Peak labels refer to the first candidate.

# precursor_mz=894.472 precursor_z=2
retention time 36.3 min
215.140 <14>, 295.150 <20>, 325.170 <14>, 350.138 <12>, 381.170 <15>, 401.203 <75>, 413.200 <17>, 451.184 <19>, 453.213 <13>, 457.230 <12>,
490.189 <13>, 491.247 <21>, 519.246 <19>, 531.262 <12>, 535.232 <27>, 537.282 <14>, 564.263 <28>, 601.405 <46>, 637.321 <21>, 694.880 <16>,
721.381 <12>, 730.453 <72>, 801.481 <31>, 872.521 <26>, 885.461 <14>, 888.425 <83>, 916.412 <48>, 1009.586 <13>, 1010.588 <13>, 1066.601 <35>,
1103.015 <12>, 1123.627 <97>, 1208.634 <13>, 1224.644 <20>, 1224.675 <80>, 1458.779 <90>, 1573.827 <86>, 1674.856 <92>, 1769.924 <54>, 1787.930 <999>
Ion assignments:
y(5) 601.405
y(6) +E 730.453
y(7) +A 801.481
y(8) +A 872.521
y(9) +H 1009.586
y(10) +G 1066.601
y(11) +G 1123.627
y(12) +T 1224.675
y(14) +AY 1458.779
y(15) +D 1573.827
y(16) +T 1674.856
b(2) +LT 215.140
b(4) +DA 401.203
b(5) +Y 564.263
b(9) 916.412
y(14)-NH3++ 721.381
a(9) 888.425
precursor-H2O++ 885.461
precursor 1787.930
DAY internal 350.138
TDAY internal 451.184
y(9) M+1 1010.588
Candidate sequences:
- LTDAYTGGHAAELLSLR | firm, 99%
PTMs: none
Monoisotopic mass: 1786.9214 Da
Share of listed intensity explained: 86%
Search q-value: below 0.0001
From protein: Patatin family phospholipase domain protein (CCNA_03602, A0A0H3CCM4)
Location: 133-149
Residues whose order the peaks leave open: L13-R17

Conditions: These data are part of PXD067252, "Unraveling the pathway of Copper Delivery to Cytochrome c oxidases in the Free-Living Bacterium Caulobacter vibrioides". Sample organism: Caulobacter vibrioides NA1000. Sample details: strain: NA1000; material: whole cells. Protein cleavage by trypsin. Instrument of acquisition: timsTOF Pro.